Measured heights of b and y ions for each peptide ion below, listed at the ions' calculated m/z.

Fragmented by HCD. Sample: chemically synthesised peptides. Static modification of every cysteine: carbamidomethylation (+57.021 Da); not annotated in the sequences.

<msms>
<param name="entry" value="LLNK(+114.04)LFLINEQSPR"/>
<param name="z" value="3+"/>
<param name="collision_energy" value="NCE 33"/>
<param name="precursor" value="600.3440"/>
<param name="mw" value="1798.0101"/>
<mz>175.119 227.175 272.172 341.218 359.204 422.258 478.800 487.262 583.356 616.305 696.440 730.348 786.928 843.432 1103.584 1216.668</mz>
<rel_int>4 14 10 4 17 2 1 29 8 29 12 100 2 35 14 8</rel_int>
<assignment>"y1" "b2" "y2" "b3" "y3" "b6++" "b7++" "y4" "b4" "y5" "b5" "y6" "y12++" "y7" "y9" "y10"</assignment>
</msms>

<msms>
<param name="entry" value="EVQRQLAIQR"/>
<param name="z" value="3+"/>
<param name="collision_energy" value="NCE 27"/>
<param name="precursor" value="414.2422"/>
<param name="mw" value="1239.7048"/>
<mz>175.119 208.634 229.118 244.153 303.178 413.233 416.262 442.775 487.299 506.804 556.338 600.383 641.337 728.441 754.421 825.458</mz>
<rel_int>15 3 3 2 29 3 71 24 100 73 8 12 8 3 2 3</rel_int>
<assignment>"y1" "y3++" "b2" "y4++" "y2" "b7++" "y3" "y7++" "y4" "y8++" "y9++" "y5" "b5" "y6" "b6" "b7"</assignment>
</msms>

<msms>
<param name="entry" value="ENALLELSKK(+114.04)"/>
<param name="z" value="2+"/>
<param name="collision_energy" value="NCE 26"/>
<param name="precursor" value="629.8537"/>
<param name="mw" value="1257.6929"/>
<mz>244.093 261.156 315.130 389.251 428.214 476.283 499.779 508.311 541.298 565.332 589.367 670.341 718.409 783.425 831.493 944.578 998.552 1015.615</mz>
<rel_int>16 58 45 14 29 36 30 10 14 4 41 11 87 6 100 27 17 26</rel_int>
<assignment>"b2" "y1" "b3" "y2" "b4" "y3" "b9++" "y8++" "b5" "y9++" "y4" "b6" "y5" "b7" "y6" "y7" "b9" "y8"</assignment>
</msms>

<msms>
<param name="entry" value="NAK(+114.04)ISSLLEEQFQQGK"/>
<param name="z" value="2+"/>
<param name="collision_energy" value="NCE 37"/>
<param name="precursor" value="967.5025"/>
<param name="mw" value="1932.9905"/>
<mz>147.113 186.087 204.134 332.193 428.225 460.251 541.309 607.320 628.341 735.378 864.421 993.464 1106.548 1219.632 1306.664 1393.696 1506.780</mz>
<rel_int>9 10 23 28 100 19 17 45 5 23 23 19 12 6 10 22 9</rel_int>
<assignment>"y1" "b2" "y2" "y3" "b3" "y4" "b4" "y5" "b5" "y6" "y7" "y8" "y9" "y10" "y11" "y12" "y13"</assignment>
</msms>

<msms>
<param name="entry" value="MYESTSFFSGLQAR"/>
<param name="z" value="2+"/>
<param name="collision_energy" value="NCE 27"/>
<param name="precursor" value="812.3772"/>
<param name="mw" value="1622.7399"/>
<mz>175.119 246.156 295.111 374.215 424.154 487.299 511.186 544.320 631.352 746.857 778.421 925.489 1012.521 1113.569 1200.601 1329.643</mz>
<rel_int>9 13 60 20 42 5 13 38 69 5 93 75 100 47 71 56</rel_int>
<assignment>"y1" "y2" "b2" "y3" "b3" "y4" "b4" "y5" "y6" "y13++" "y7" "y8" "y9" "y10" "y11" "y12"</assignment>
</msms>

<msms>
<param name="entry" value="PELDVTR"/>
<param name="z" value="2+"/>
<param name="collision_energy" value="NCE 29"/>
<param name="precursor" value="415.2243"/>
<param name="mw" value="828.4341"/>
<mz>175.119 227.103 276.167 340.187 375.235 455.214 490.262 603.346 732.389</mz>
<rel_int>14 44 6 3 33 3 32 100 89</rel_int>
<assignment>"y1" "b2" "y2" "b3" "y3" "b4" "y4" "y5" "y6"</assignment>
</msms>

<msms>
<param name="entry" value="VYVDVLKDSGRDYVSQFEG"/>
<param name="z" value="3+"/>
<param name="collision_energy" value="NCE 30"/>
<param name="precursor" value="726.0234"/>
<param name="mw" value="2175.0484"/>
<mz>205.082 263.139 352.150 362.207 477.234 576.303 674.349 689.387 755.880 805.415 848.931 850.418 912.960 957.466 986.494 1038.997 1347.690</mz>
<rel_int>19 82 20 12 44 23 16 16 26 43 41 6 100 11 26 6 8</rel_int>
<assignment>"y2" "b2" "y3" "b3" "b4" "b5" "b12++" "b6" "b13++" "b14++" "b15++" "y15++" "b16++" "y17++" "b17++" "y18++" "b12"</assignment>
</msms>

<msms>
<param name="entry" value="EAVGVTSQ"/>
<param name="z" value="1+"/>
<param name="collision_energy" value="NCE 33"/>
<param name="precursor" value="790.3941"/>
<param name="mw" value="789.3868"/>
<mz>147.076 201.087 234.108 300.155 335.156 357.177 456.245 491.246 557.293 590.314</mz>
<rel_int>66 36 72 19 46 100 27 11 12 14</rel_int>
<assignment>"y1" "b2" "y2" "b3" "y3" "b4" "b5" "y5" "b6" "y6"</assignment>
</msms>

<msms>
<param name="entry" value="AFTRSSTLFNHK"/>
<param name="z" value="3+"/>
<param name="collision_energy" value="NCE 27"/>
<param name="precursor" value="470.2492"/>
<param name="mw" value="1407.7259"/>
<mz>147.113 219.113 273.145 284.172 329.687 376.190 380.211 398.215 423.727 476.262 545.283 563.294 595.817 631.817 650.326 658.367 669.352 751.373 759.415 846.447 864.457 1125.569</mz>
<rel_int>4 9 7 8 7 1 3 10 2 2 40 2 100 1 7 16 44 25 4 1 7 1</rel_int>
<assignment>"y1" "b2" "y4++" "y2" "y5++" "b7++" "y6++" "y3" "y7++" "b4" "y4" "b5" "y10++" "b11++" "b6" "y5" "y11++" "b7" "y6" "y7" "b8" "b10"</assignment>
</msms>

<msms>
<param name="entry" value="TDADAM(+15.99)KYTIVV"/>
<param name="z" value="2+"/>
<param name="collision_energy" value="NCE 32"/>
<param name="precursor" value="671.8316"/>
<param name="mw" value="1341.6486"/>
<mz>118.086 217.082 217.155 288.119 330.239 403.146 456.692 474.183 507.216 563.758 621.218 722.445 749.313 869.480 912.377 940.517 1013.424 1126.509 1225.577</mz>
<rel_int>18 91 100 17 3 18 7 14 30 3 26 4 20 3 33 3 78 39 4</rel_int>
<assignment>"y1" "b2" "y2" "b3" "y3" "b4" "b8++" "b5" "b9++" "b10++" "b6" "y6" "b7" "y7" "b8" "y8" "b9" "b10" "b11"</assignment>
</msms>

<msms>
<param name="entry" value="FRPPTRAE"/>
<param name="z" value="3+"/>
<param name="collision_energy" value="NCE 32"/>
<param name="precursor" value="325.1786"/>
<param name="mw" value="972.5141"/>
<mz>148.060 219.098 287.153 304.177 375.199 401.230 413.730 476.246 573.299 670.352</mz>
<rel_int>7 5 100 46 20 16 20 39 45 12</rel_int>
<assignment>"y1" "y2" "y5++" "b2" "y3" "b3" "y7++" "y4" "y5" "y6"</assignment>
</msms>

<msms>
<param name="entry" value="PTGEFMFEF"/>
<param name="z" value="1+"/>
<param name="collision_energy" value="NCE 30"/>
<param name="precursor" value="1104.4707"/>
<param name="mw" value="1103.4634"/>
<mz>166.086 199.108 256.129 295.129 385.172 532.240 663.281 810.349 939.392</mz>
<rel_int>8 27 17 7 100 76 40 17 11</rel_int>
<assignment>"y1" "b2" "b3" "y2" "b4" "b5" "b6" "b7" "b8"</assignment>
</msms>